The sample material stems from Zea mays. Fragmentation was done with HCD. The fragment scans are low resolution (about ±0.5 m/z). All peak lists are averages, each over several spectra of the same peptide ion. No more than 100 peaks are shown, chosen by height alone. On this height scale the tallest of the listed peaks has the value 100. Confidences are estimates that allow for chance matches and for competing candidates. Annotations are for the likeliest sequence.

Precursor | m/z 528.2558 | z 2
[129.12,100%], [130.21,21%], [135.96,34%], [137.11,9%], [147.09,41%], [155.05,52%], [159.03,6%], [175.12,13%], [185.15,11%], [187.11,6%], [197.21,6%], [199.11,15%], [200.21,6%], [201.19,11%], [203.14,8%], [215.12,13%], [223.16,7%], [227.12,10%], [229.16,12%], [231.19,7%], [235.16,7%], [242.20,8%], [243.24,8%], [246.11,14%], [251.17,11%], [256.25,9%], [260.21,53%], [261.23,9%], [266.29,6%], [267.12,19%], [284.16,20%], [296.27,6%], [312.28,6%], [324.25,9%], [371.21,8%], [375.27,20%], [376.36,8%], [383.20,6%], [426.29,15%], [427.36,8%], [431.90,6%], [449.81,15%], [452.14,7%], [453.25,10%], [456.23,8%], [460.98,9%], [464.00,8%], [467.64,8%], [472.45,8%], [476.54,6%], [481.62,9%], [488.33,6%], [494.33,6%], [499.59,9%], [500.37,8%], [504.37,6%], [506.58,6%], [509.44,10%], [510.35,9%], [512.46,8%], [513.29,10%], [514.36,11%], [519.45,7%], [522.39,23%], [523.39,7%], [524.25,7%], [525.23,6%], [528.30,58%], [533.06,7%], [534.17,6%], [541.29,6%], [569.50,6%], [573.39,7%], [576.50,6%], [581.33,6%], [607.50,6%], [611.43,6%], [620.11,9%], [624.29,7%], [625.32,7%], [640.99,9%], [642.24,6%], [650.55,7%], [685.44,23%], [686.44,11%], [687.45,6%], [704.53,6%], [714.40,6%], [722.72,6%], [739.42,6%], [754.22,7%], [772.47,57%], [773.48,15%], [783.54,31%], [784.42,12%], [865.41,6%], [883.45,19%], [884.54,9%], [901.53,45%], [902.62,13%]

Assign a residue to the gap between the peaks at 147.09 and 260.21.
Observed 113.12, residue mass 113.08, matched to leucine or isoleucine (L/I).

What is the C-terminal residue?
It is lysine (K).

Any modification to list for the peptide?
Modifications to report: none.

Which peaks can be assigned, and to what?
mz,ion
129.12,y1-H2O
135.96,imm. Y
147.09,y1
155.05,b2
242.20,y2-H2O
256.25,a3
260.21,y2
284.16,b3
371.21,b4
375.27,y3
504.37,y4-H2O
522.39,y4
523.39,y4 iso1
685.44,y5
686.44,y5 iso1
772.47,y6
773.48,y6 iso1
883.45,y7-H2O
884.54,y7-H2O iso1
901.53,y7
902.62,y7 iso1

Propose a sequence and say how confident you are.
GPESYFDLK
Confidence in the match: 0.99